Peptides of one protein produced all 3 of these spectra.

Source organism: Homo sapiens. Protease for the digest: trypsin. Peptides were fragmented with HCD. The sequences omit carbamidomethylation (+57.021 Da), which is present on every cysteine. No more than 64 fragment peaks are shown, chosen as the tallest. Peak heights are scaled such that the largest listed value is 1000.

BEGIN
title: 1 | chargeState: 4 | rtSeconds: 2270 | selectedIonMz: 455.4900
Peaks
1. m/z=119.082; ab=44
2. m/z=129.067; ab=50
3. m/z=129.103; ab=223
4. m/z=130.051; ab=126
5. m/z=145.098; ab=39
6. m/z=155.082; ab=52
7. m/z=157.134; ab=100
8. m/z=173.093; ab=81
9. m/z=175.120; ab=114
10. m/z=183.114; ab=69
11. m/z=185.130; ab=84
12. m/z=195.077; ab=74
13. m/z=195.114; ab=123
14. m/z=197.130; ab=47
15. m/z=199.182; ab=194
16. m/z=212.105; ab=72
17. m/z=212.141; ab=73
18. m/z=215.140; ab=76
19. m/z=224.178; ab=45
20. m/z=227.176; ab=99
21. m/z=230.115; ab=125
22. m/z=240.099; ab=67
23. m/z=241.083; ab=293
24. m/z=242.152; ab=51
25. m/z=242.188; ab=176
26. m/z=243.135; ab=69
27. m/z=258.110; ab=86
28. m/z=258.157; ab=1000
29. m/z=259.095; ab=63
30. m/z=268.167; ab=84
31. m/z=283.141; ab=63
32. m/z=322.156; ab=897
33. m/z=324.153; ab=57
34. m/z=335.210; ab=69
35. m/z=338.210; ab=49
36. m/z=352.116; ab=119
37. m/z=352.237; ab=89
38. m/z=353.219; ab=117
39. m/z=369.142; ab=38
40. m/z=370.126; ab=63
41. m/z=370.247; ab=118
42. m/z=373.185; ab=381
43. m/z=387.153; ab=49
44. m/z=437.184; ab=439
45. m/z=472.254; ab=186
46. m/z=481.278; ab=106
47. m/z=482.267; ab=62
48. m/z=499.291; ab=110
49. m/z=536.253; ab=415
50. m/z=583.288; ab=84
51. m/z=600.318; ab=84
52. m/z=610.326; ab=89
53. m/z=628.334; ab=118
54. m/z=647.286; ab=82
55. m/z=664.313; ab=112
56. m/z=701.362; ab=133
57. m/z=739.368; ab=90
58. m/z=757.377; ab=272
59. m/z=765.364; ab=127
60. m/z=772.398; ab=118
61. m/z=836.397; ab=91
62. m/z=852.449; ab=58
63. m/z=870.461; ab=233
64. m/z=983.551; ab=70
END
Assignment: KLQEEELLATQVDM[Oxidation]R, near certain
Ion assignments: {"145.10": "int AT-CO", "155.08": "int AT-H2O", "157.13": "int LA-CO", "173.09": "int AT", "175.12": "y1", "185.13": "int LA", "199.18": "int LL-CO", "212.11": "int TQ-H2O", "215.14": "int EL-CO", "224.18": "b2-H2O", "227.18": "int LL", "230.12": "int TQ", "240.10": "int QE-H2O", "241.08": "int EE-H2O", "242.15": "int LQ", "242.19": "b2", "243.14": "int EL", "258.11": "int QE", "258.16": "y2-CH4SO", "259.10": "int EE", "322.16": "y2", "352.24": "b3-H2O", "353.22": "b3-NH3", "369.14": "int QEE-H2O", "370.25": "b3", "373.19": "y3-CH4SO", "387.15": "int QEE", "437.18": "y3", "472.25": "y4-CH4SO", "481.28": "b4-H2O", "482.27": "b4-NH3", "499.29": "b4", "536.25": "y4", "600.32": "y5-CH4SO", "610.33": "b5-H2O", "628.33": "b5", "647.29": "y5-NH3", "664.31": "y5", "701.36": "y6-CH4SO", "739.37": "b6-H2O", "757.38": "b6", "765.36": "y6", "772.40": "y7-CH4SO", "836.40": "y7", "852.45": "b7-H2O", "870.46": "b7", "983.55": "b8"}

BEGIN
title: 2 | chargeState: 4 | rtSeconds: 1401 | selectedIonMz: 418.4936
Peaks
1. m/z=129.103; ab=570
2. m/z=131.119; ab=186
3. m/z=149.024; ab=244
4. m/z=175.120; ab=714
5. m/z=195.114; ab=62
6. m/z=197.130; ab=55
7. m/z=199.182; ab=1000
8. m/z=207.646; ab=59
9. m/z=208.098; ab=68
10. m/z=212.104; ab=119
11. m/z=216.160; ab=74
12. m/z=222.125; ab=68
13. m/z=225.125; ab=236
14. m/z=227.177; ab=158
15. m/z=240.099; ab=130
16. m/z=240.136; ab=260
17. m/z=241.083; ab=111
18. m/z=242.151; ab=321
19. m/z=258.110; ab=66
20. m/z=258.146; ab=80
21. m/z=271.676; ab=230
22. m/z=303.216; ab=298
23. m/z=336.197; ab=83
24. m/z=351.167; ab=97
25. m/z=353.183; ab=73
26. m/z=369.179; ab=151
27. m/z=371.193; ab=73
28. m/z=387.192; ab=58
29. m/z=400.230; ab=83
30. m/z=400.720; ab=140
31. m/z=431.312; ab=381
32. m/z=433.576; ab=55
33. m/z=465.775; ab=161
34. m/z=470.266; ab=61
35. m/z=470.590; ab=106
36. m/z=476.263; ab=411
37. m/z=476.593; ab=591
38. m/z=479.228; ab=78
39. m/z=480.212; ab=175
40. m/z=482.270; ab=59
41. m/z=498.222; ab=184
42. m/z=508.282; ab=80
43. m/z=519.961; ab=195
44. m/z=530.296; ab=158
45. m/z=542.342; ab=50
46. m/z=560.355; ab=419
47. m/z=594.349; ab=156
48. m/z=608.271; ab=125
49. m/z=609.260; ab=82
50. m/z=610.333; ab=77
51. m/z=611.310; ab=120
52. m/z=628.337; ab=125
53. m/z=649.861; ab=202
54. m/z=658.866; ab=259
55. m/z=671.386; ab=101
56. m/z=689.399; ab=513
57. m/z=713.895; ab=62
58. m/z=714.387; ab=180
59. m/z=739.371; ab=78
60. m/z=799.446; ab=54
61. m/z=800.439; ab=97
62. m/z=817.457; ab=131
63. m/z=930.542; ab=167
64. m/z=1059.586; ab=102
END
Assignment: LLQEKELQEEKKR, near certain
Ion assignments: {"175.12": "y1", "199.18": "a2", "207.65": "y3-NH3²⁺", "216.16": "y3²⁺", "227.18": "b2", "240.10": "int QE-H2O", "240.14": "int EK-H2O", "242.15": "int LQ", "258.11": "int QE", "258.15": "int EK", "271.68": "y4-H2O²⁺", "303.22": "y2", "336.20": "y5-H2O²⁺", "353.18": "int LQE-H2O", "369.18": "int EKE-H2O", "371.19": "int LQE", "387.19": "int EKE", "400.23": "y6-H2O²⁺", "400.72": "y6-NH3²⁺", "431.31": "y3", "465.78": "y7²⁺", "482.27": "y11³⁺", "519.96": "y12³⁺", "530.30": "y8²⁺", "542.34": "y4-H2O", "560.36": "y4", "594.35": "y9²⁺", "649.86": "y10-H2O²⁺", "658.87": "y10²⁺", "671.39": "y5-H2O", "689.40": "y5", "713.90": "y11-H2O²⁺", "714.39": "y11-NH3²⁺", "799.45": "y6-H2O", "800.44": "y6-NH3", "817.46": "y6", "930.54": "y7", "1059.59": "y8"}

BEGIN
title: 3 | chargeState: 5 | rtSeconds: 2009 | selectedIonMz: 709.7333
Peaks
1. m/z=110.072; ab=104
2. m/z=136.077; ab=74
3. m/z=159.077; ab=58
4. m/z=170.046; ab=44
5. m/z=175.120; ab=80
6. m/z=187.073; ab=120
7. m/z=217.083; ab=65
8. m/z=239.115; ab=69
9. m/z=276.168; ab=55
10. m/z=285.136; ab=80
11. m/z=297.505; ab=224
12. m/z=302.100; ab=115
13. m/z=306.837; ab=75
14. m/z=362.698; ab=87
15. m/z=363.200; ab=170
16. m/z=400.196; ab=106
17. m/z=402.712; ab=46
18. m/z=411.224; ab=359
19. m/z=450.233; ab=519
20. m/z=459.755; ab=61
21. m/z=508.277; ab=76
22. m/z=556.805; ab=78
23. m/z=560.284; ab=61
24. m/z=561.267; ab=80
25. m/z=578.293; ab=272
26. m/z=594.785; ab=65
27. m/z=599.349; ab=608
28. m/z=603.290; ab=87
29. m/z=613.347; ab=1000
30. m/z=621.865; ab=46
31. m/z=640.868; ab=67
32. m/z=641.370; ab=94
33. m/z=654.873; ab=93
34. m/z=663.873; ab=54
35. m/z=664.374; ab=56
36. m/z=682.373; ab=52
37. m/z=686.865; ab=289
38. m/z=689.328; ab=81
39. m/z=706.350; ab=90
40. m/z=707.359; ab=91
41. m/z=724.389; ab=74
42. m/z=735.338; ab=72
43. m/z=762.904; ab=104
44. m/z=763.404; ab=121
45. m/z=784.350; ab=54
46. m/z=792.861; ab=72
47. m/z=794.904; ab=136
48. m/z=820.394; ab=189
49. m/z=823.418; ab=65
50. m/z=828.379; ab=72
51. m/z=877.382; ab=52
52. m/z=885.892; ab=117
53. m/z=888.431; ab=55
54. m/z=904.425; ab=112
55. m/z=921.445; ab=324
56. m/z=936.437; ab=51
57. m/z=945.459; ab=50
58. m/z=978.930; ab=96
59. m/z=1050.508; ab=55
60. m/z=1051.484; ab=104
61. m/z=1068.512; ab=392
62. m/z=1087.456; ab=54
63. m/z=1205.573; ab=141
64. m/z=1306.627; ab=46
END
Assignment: NERPARPPPPIM[Oxidation]TDGEDADYTHFTNQQSSTR, near certain
Ion assignments: {"110.07": "immonium H", "136.08": "immonium Y", "159.08": "int GE-CO", "175.12": "y1", "187.07": "int GE", "217.08": "int TD", "239.12": "int TH", "276.17": "y2", "285.14": "int HF", "302.10": "int DGE", "306.84": "b8³⁺", "362.70": "b6²⁺", "363.20": "y3", "400.20": "b3", "402.71": "b7-NH3²⁺", "411.22": "b7²⁺", "450.23": "y4", "459.76": "b8²⁺", "508.28": "b9²⁺", "556.81": "b10²⁺", "560.28": "y5-H2O", "561.27": "y5-NH3", "578.29": "y5", "603.29": "y10²⁺", "613.35": "b11²⁺", "686.87": "b12²⁺", "689.33": "y6-NH3", "706.35": "y6", "707.36": "b6-NH3", "724.39": "b6", "784.35": "y13-NH3²⁺", "792.86": "y13²⁺", "794.90": "b14²⁺", "820.39": "y7", "823.42": "b15²⁺", "828.38": "y14²⁺", "877.38": "y15-NH3²⁺", "885.89": "y15²⁺", "904.43": "y8-NH3", "921.45": "y8", "936.44": "b17-H2O²⁺", "978.93": "y17²⁺", "1050.51": "y9-H2O", "1051.48": "y9-NH3", "1068.51": "y9", "1205.57": "y10", "1306.63": "y11"}

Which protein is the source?
Coiled-coil domain-containing protein 50 (CCDC50, Q8IVM0).

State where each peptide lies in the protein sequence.
LLQEKELQEEKKR (115-127), KLQEEELLATQVDMR (181-195), NERPARPPPPIMTDGEDADYTHFTNQQSSTR (260-290).

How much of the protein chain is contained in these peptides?
59 of 306 residues covered (19%).